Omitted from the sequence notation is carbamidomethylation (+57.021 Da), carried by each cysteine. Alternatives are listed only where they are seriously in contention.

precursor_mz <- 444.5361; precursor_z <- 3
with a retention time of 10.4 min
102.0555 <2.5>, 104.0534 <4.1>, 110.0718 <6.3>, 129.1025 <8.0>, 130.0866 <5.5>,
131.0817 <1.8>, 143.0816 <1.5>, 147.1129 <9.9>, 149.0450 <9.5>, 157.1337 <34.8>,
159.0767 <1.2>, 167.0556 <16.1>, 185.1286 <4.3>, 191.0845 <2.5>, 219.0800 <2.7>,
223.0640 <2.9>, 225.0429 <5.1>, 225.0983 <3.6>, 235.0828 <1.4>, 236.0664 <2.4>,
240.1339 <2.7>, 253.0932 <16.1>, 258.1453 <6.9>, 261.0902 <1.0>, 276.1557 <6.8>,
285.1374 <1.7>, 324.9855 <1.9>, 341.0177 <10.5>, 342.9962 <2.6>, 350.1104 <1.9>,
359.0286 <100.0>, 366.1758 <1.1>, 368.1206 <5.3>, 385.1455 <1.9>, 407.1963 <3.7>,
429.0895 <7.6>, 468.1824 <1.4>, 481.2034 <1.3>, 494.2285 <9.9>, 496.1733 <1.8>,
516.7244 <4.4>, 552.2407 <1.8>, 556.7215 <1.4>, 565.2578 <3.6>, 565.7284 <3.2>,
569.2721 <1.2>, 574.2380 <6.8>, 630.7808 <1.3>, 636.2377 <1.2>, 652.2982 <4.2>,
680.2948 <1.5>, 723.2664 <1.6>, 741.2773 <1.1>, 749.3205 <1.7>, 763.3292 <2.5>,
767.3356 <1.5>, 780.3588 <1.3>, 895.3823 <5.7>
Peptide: AIDHDQSASMEK, confident, 99%
Modified residues: none; Chemical formula: C53H86N16O22S; Theoretical neutral mass: 1330.5823 Da; Precursor error: +3.1 ppm; Bonds covered: 11 of 11; From protein: Sulfate adenylyltransferase subunit 2 (cysD, A1BAB5); Location: 293-304; Residues the ladder does not order: none
Peak labels: {"imm. E": 102.0555, "imm. M": 104.0534, "imm. H": 110.0718, "y1-H2O": 129.1025, "y1-NH3": 130.0866, "y1": 147.1129, "a2": 157.1337, "b2": 185.1286, "y2-H2O": 258.1453, "y2": 276.1557, "internal-IDH": 366.1758, "internal-DHD": 368.1206, "y3": 407.1963, "internal-HDQS": 468.1824, "internal-IDHD": 481.2034, "y4": 494.2285, "y9 2+": 516.7244, "b5": 552.2407, "y10-NH3 2+": 565.7284, "y10 2+": 574.2380, "y11 2+": 630.7808, "y6": 652.2982, "b6": 680.2948, "b7-H2O": 749.3205, "y7-NH3": 763.3292, "b7": 767.3356, "y7": 780.3588, "y8": 895.3823}

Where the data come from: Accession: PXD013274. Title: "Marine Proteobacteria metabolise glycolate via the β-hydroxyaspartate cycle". organism=Paracoccus denitrificans PD1222. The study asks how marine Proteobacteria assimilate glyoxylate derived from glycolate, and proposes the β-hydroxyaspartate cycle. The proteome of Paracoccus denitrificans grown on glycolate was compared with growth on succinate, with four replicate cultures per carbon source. Mid-exponential cells in minimal medium with succinate or glycolate; SDS lysis with heat and sonication, TCEP reduction, iodoacetamide alkylation, SP3 cleanup, trypsin digestion, C18 desalting; LC-MS/MS on Q Exactive. Experimental condition: strain: PD1222; material: cells; time: mid-exponential phase; extract: SDS lysate, tryptic peptides (SP3). Digested with trypsin. What were the spectra measured on? Q Exactive.